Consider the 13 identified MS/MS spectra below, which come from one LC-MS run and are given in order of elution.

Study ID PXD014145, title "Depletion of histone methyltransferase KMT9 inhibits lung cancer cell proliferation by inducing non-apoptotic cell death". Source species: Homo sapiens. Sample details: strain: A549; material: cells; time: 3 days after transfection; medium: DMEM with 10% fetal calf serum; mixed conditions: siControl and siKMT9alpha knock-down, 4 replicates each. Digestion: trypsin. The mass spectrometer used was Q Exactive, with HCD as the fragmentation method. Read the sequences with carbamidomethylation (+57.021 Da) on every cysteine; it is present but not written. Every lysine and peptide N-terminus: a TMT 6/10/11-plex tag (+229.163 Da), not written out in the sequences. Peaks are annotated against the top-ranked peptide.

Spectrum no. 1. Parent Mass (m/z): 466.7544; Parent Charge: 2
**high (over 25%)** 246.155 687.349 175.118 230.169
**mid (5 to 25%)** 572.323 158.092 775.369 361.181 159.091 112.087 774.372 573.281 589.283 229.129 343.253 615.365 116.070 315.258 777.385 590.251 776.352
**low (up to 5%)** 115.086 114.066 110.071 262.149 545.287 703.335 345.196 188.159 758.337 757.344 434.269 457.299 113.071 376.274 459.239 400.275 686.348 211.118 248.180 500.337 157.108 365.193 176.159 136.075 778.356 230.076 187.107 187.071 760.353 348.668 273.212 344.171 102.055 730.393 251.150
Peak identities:
112.09	imm(R-NH3)
157.11	y1-H2O+
158.09	y1-NH3+
175.12	y1+
187.07	int(DA)
229.13	y2-NH3+
230.08	int(GGD)
230.17	whole tag
246.16	y2+
315.26	a1+
343.25	b1+
361.18	y3+
400.28	b2+
457.30	b3+
572.32	b4+
590.25	y6+
687.35	b5+
Matches:
  LGGDDAR (99%)

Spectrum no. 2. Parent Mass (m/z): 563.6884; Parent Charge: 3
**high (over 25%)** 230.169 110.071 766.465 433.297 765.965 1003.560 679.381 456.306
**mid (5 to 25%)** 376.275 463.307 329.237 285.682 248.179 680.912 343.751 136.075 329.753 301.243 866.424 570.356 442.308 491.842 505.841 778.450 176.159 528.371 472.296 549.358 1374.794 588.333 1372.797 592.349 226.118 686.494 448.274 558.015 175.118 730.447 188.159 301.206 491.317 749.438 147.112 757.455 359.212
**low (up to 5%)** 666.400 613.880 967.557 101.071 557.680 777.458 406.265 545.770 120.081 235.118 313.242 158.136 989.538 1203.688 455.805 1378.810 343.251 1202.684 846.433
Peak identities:
101.07	imm(Q)
230.17	whole tag
301.24	a1+
329.24	b1+
343.75	b2++
376.28	y1+
456.31	b4++
463.31	y2+
505.84	b5++
549.36	b6++
557.68	parent-H2O+++
558.02	parent-NH3+++
592.35	y3+
613.88	b7++
679.38	y4+
680.91	y8++
686.49	b2+
778.45	y5+
1003.56	y7+
Matches:
  VKPQVSESK (99%)

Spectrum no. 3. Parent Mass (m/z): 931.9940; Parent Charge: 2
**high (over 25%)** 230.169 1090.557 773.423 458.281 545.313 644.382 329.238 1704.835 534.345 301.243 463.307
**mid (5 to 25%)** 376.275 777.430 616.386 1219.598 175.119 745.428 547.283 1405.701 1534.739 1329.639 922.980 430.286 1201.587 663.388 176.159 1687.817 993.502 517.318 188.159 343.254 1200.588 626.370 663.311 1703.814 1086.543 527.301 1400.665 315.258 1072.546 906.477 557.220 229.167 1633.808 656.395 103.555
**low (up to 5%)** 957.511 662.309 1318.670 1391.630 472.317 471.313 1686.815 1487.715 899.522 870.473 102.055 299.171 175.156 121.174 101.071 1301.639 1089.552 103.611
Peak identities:
102.06	imm(E)
230.17	whole tag
301.24	a1+
329.24	b1+
376.28	y1+
430.29	a2+
458.28	b2+
463.31	y2+
517.32	a3+
527.30	b3-H2O+
534.35	y3+
545.31	b3+
557.22	int(PSENE)
616.39	a4+
626.37	b4-H2O+
644.38	b4+
663.39	y4+
745.43	a5+
773.42	b5+
777.43	y5+
870.47	b6+
906.48	y6+
922.98	parent-H2O++
957.51	b7+
993.50	y7+
1072.55	y8-H2O+
1086.54	b8+
1090.56	y8+
1200.59	b9+
1201.59	y9-H2O+
1219.60	y9+
1301.64	y10-NH3+
1318.67	y10+
1329.64	b10+
1400.67	b11+
1405.70	y11+
1487.72	b12+
1534.74	y12+
Matches:
  VESVEPSENEASK (99%)

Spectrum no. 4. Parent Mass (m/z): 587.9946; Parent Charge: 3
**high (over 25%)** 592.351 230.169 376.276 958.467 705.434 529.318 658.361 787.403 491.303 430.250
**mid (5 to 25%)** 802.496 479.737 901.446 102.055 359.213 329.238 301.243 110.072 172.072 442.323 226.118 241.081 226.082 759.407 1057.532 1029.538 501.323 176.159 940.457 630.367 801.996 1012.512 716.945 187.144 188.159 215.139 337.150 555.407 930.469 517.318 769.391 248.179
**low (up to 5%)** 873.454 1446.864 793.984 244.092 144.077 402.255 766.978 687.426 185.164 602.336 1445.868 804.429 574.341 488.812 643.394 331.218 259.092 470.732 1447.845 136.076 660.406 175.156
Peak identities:
102.06	imm(E)
144.08	int(NG-CO)
172.07	int(NG)
187.14	int(IT-CO)
215.14	int(IT)
226.08	int(EN-H2O)
230.17	whole tag
241.08	int(EE-H2O)
244.09	int(EN)
259.09	int(EE)
331.22	a1+
359.21	b1+
376.28	y1+
402.26	a2+
430.25	b2+
491.30	y2+
501.32	a3+
529.32	b3+
574.34	y3-H2O+
592.35	y3+
630.37	a4+
658.36	b4+
687.43	y4-H2O+
705.43	y4+
759.41	a5+
769.39	b5-H2O+
787.40	b5+
873.45	a6+
901.45	b6+
930.47	a7+
940.46	b7-H2O+
958.47	b7+
1029.54	a8+
1057.53	b8+
Matches:
  EAVEENGVITDK (99%)

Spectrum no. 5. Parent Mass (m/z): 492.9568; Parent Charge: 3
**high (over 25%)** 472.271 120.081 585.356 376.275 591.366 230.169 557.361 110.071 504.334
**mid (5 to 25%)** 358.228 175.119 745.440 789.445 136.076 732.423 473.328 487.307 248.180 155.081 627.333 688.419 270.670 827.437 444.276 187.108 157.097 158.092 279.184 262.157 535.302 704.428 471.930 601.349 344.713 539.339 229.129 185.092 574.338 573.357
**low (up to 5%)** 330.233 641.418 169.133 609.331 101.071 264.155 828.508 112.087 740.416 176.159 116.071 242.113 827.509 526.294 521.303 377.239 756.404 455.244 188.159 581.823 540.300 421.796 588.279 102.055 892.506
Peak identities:
101.07	imm(Q)
120.08	imm(F)
155.08	int(GP)
157.10	int(PS-CO)
185.09	int(PS)
230.17	whole tag
242.11	int(GPS)
330.23	a1+
344.71	y4++
358.23	b1+
376.28	y1+
444.28	a2+
455.24	b2-NH3+
472.27	b2+
487.31	y2-NH3+
504.33	y2+
557.36	a3+
573.36	y3-H2O+
574.34	y3-NH3+
585.36	b3+
591.37	y3+
688.42	y4+
704.43	a4+
732.42	b4+
745.44	y5+
789.45	b5+
892.51	y6+
Matches:
  QNIFGPSQK (99%)

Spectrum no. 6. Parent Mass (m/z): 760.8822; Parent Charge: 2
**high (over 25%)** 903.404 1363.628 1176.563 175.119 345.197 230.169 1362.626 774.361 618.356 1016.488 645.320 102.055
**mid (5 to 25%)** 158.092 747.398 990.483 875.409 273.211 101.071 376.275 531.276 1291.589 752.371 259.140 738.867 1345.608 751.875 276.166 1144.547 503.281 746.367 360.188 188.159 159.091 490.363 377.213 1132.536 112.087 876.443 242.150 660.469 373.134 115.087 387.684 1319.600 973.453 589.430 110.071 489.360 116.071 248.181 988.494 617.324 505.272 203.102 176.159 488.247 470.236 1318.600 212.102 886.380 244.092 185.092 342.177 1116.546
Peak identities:
101.07	imm(Q)
102.06	imm(E)
112.09	imm(R-NH3)
158.09	y1-NH3+
159.09	imm(W)
175.12	y1+
185.09	int(TT-H2O)
203.10	int(TT)
230.17	whole tag
242.15	int(LQ)
244.09	int(NE)
259.14	y2-NH3+
276.17	y2+
345.20	b1+
360.19	y3-NH3+
373.13	int(NEE)
377.21	y3+
488.25	y4-NH3+
503.28	a2+
505.27	y4+
531.28	b2+
617.32	a3+
618.36	y5+
645.32	b3+
746.37	a4+
747.40	y6+
751.88	parent-H2O++
752.37	parent-NH3++
774.36	b4+
875.41	a5+
876.44	y7+
886.38	b5-NH3+
903.40	b5+
973.45	y8-NH3+
988.49	a6+
990.48	y8+
1016.49	b6+
1116.55	a7+
1144.55	b7+
1176.56	y9+
Matches:
  DWNEELQTTR (99%)

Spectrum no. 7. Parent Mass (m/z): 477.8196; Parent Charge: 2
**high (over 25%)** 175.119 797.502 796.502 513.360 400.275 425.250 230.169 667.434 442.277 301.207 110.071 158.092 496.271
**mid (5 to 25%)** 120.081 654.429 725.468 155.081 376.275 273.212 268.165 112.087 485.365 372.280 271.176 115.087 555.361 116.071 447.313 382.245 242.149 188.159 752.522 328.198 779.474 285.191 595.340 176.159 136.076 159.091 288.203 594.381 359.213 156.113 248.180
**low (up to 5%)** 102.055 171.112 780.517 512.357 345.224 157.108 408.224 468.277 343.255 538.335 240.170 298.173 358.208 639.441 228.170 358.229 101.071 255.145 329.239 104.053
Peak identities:
112.09	imm(R-NH3)
155.08	int(PG)
157.11	y1-H2O+
158.09	y1-NH3+
171.11	int(GL)
175.12	y1+
230.17	whole tag
268.17	int(IPG)
271.18	y2-NH3+
273.21	a1+
288.20	y2+
301.21	b1+
328.20	y3-NH3+
345.22	y3+
372.28	a2+
400.28	b2+
425.25	y4-NH3+
442.28	y4+
485.37	a3+
513.36	b3+
538.34	y5-NH3+
555.36	y5+
639.44	a5+
654.43	y6+
667.43	b5+
752.52	a6+
780.52	b6+
Matches:
  AVIPGLR (99%)

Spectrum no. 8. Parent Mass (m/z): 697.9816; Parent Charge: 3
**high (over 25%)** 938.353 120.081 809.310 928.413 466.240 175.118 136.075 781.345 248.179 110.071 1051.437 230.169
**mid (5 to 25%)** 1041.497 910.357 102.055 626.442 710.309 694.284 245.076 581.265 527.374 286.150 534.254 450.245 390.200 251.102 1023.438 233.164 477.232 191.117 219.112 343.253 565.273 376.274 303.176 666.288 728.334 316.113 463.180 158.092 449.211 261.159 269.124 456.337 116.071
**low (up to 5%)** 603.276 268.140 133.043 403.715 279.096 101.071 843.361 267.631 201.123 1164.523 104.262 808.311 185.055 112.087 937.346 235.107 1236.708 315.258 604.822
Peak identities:
101.07	imm(Q)
102.06	imm(E)
112.09	imm(R-NH3)
120.08	imm(F)
133.04	imm(C(cam))
136.08	imm(Y)
158.09	y1-NH3+
175.12	y1+
191.12	int(FA-CO)
219.11	int(FA)
230.17	whole tag
233.16	int(IF-CO)
245.08	int(DE)
251.10	int(DY-CO)
261.16	int(IF)
279.10	int(DY)
286.15	y2-NH3+
303.18	y2+
316.11	int(AED)
390.20	b1+
449.21	y3-NH3+
463.18	int(FAED)
466.24	y3+
477.23	b2+
534.25	b3+
581.27	y4+
666.29	a4+
694.28	b4+
710.31	y5+
781.35	y6+
809.31	b5+
843.36	y14-NH3++
910.36	a6+
928.41	y7+
938.35	b6+
1023.44	a7+
1041.50	y8+
1051.44	b7+
1164.52	b8+
Matches:
  CSGCDEIIFAEDYQR (99%)

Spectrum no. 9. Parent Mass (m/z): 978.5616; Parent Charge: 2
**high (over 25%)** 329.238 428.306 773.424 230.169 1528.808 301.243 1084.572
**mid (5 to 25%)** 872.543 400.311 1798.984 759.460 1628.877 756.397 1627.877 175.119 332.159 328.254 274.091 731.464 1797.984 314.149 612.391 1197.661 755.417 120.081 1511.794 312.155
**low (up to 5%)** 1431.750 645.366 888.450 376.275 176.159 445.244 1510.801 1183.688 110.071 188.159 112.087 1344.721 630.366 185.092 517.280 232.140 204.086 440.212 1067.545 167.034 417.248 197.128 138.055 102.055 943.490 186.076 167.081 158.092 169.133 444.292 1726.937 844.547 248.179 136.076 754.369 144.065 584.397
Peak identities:
112.09	imm(R-NH3)
120.08	imm(F)
158.09	y1-NH3+
167.08	int(PS-H2O)
169.13	int(VP-CO)
175.12	y1+
185.09	int(PS)
197.13	int(VP)
230.17	whole tag
232.14	y2+
301.24	a1+
312.16	int(PVD)
314.15	int(PSF-H2O)
329.24	b1+
332.16	int(PSF)
400.31	a2+
428.31	b2+
440.21	int(PVDQ)
444.29	y4+
445.24	int(PSFL)
584.40	a4+
612.39	b4+
645.37	y7+
731.46	a5+
755.42	y8-H2O+
756.40	y8-NH3+
759.46	b5+
773.42	y8+
844.55	a6+
872.54	b6+
888.45	y9+
1067.55	y11-NH3+
1084.57	y11+
1183.69	b9+
1197.66	y12+
1344.72	y13+
1431.75	y14+
1510.80	y15-H2O+
1511.79	y15-NH3+
1528.81	y15+
1627.88	y16+
1628.88	y16+ isotope
Matches:
  VVPSFLPVDQGGSLVGR (99%)

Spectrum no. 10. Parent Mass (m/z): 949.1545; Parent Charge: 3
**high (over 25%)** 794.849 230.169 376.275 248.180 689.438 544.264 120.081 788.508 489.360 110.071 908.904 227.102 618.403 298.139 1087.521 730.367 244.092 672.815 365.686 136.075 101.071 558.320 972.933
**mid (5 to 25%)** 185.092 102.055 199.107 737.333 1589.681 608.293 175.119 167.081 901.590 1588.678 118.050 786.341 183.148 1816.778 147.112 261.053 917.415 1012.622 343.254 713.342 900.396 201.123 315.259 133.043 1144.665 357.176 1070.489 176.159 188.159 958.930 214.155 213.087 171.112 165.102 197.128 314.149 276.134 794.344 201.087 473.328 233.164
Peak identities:
101.07	imm(Q)
102.06	imm(E)
171.11	int(VA)
201.09	int(AE)
230.17	whole tag
244.09	int(DQ)
357.18	b5-NH3++
365.69	b5++
376.28	y1+
489.36	y2+
544.26	b8++
558.32	b3+
608.29	b9++
618.40	y3+
672.82	b10++
689.44	y4+
713.34	b5-NH3+
730.37	b5+
737.33	b11++
786.34	b12-NH3++
788.51	y5+
794.85	b12++
900.40	b14-NH3++
901.59	y6+
908.90	b14++
972.93	b15++
1012.62	y7-NH3+
1070.49	b8-NH3+
1087.52	b8+
1588.68	b12+
1589.68	b12+ isotope
Matches:
  RGDGDLEDQEEDIDQIVAEIK (99%)

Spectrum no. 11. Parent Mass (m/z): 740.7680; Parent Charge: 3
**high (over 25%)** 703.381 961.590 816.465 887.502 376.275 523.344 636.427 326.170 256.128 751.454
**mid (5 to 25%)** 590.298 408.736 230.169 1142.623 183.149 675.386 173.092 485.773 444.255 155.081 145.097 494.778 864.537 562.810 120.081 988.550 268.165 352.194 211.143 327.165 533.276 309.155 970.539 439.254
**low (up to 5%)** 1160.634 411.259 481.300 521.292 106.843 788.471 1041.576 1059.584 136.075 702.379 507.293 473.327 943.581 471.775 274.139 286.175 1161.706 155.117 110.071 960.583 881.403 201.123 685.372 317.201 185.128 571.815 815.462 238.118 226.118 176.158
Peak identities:
120.08	imm(F)
145.10	int(AT-CO)
155.08	int(AT-H2O)
173.09	int(AT)
183.15	int(PL-CO)
185.13	int(LA)
201.12	int(TV)
211.14	int(PL)
230.17	whole tag
256.13	int(TAT-H2O)
268.17	int(LAT-H2O)
274.14	int(TAT)
286.18	int(LAT)
317.20	b1+
326.17	int(PLD)
376.28	y1+
411.26	int(TVPL)
439.25	int(PLDL)
481.30	y6++
523.34	y2+
533.28	b3+
590.30	b4+
636.43	y3+
675.39	a5+
685.37	b5-H2O+
703.38	b5+
751.45	y4+
788.47	a6+
816.47	b6+
864.54	y5+
887.50	b7+
943.58	y6-H2O+
961.59	y6+
970.54	b8-H2O+
988.55	b8+
1041.58	b9-H2O+
1059.58	b9+
1142.62	b10-H2O+
1160.63	b10+
1161.71	y8+
Matches:
  SSEGLLATATVPLDLFK (99%)

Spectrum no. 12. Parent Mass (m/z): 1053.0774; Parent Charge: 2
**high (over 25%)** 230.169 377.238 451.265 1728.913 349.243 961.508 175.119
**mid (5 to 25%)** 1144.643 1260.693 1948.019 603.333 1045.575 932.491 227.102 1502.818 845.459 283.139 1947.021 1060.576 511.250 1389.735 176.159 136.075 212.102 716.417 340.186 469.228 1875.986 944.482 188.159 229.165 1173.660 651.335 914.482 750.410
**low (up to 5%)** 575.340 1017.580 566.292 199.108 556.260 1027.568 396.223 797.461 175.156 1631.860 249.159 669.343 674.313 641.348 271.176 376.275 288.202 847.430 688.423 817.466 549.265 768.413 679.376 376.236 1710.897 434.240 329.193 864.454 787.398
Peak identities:
136.08	imm(Y)
175.12	y1+
199.11	int(PE-CO)
212.10	int(PN)
227.10	int(PE)
230.17	whole tag
271.18	y2-NH3+
283.14	int(PNA)
288.20	y2+
340.19	int(PEL)
349.24	a1+
377.24	b1+
396.22	int(PNAL)
434.24	y3-NH3+
451.27	y3+
469.23	int(PELE)
511.25	int(PNALD)
549.27	y4-NH3+
556.26	int(PELES)
566.29	y4+
575.34	a3+
603.33	b3+
669.34	int(PELESL)
674.31	int(PNALDY)
679.38	y5+
688.42	a4+
716.42	b4+
750.41	y6+
817.47	a5+
845.46	b5+
847.43	y7-NH3+
864.45	y7+
914.48	b6-H2O+
932.49	b6+
944.48	y8-NH3+
961.51	y8+
1017.58	a7+
1027.57	b7-H2O+
1045.58	b7+
1060.58	y9+
1144.64	b8+
1173.66	y10+
1260.69	y11+
1389.74	y12+
1502.82	y13+
1631.86	y14+
1710.90	y15-H2O+
1728.91	y15+
Matches:
  FPELESLVPNALDYIR (99%)

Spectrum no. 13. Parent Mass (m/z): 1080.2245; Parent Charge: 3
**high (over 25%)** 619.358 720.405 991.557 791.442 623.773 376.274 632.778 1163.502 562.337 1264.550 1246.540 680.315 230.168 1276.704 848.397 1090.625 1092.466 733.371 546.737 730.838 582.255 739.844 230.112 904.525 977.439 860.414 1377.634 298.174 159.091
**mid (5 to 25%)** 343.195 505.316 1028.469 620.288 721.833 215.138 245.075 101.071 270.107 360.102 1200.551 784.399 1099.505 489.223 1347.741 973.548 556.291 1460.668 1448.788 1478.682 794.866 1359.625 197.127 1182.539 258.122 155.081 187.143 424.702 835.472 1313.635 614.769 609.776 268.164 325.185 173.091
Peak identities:
101.07	imm(Q)
155.08	int(AT-H2O)
159.09	imm(W)
173.09	int(AT)
187.14	int(TL-CO)
197.13	int(TL-H2O)
215.14	int(TL)
230.11	int(TQ)
230.17	whole tag
245.08	int(DE)
258.12	int(AW)
325.19	int(LTQ-H2O)
343.20	int(LTQ)
360.10	int(DED)
376.27	y1+
505.32	y2+
556.29	b3-CH4SO+
562.34	y3+
619.36	y4+
620.29	b3+
720.41	y5+
733.37	b4+
784.40	b5-CH4SO+
791.44	y6+
848.40	b5+
904.53	y7+
973.55	y8-H2O+
977.44	b6+
991.56	y8+
1028.47	b7-CH4SO+
1090.63	y9+
1092.47	b7+
1099.51	b8-CH4SO+
1163.50	b8+
1200.55	b9-CH4SO+
1246.54	b9-H2O+
1264.55	b9+
1276.70	y10+
1313.64	b10-CH4SO+
1347.74	y11+
1359.63	b10-H2O+
1377.63	b10+
1448.79	y12+
1460.67	b11-H2O+
1478.68	b11+
Matches:
  M[Oxidation]QDLDEDATLTQLATAWVSLATGGEK (99%)